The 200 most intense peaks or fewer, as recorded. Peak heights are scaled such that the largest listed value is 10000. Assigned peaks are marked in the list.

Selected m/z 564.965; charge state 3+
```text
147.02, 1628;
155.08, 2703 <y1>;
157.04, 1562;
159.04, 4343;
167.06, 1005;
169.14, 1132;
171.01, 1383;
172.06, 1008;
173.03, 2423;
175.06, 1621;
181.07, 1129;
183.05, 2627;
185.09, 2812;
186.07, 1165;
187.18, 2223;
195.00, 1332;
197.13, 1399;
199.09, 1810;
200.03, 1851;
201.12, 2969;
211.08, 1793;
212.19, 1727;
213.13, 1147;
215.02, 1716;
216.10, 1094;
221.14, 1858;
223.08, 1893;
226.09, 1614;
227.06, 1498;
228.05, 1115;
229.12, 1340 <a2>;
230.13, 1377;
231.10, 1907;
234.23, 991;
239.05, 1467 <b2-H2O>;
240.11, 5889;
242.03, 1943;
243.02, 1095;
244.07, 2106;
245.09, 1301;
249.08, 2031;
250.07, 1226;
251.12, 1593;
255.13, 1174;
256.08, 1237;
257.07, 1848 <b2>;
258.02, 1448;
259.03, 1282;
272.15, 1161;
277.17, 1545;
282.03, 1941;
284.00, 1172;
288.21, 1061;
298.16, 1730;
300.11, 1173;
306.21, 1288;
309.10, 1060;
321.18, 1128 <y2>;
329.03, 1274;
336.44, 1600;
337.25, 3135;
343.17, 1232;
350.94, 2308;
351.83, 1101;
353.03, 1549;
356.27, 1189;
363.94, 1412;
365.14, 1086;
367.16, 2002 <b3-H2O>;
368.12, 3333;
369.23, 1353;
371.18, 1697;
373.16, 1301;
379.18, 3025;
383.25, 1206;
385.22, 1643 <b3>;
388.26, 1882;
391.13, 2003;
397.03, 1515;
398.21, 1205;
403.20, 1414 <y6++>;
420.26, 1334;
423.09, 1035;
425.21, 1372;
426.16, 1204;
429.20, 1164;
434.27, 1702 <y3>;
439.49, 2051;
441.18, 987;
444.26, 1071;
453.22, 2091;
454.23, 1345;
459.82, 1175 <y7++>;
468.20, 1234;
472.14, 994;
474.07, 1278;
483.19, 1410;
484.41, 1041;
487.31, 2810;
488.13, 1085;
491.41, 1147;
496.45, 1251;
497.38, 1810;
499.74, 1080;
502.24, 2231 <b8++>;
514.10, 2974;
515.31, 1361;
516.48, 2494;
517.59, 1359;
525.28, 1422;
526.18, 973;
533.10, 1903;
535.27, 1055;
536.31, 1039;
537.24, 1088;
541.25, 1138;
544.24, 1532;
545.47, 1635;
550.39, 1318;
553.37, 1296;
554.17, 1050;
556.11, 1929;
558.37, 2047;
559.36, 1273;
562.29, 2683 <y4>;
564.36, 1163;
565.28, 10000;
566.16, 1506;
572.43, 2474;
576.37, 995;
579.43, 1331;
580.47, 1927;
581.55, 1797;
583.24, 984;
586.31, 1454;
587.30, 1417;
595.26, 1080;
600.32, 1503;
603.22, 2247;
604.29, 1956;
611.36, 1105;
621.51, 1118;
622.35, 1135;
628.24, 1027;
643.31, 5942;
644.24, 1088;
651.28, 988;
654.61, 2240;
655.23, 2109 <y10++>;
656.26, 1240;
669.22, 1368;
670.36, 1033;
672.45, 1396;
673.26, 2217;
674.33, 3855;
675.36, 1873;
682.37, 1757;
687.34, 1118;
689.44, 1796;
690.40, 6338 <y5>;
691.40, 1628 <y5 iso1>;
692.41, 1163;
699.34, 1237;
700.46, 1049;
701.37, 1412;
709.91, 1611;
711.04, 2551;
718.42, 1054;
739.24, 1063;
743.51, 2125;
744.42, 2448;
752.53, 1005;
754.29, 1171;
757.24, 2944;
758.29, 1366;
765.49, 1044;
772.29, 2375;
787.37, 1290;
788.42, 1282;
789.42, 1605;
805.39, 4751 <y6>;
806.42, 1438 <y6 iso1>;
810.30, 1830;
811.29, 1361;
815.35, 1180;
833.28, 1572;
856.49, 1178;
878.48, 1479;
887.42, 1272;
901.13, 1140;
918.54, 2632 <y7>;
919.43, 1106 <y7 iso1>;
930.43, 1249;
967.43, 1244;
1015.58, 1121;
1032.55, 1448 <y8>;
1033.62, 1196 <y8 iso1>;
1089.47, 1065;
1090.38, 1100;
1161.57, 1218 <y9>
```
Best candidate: QQQFENLDQQLR(+10)K(+8) 99%
Theoretical neutral mass: 1691.8710 Da
Matched intensity: 13%
Bonds covered: 11 of 12
Protein match: Sorting nexin-2 (SNX2, O60749)
Stretches of unproven order: none

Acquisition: The sample is from Homo sapiens. Run on Orbitrap Fusion. Fragment m/z values are accurate only to about 0.5.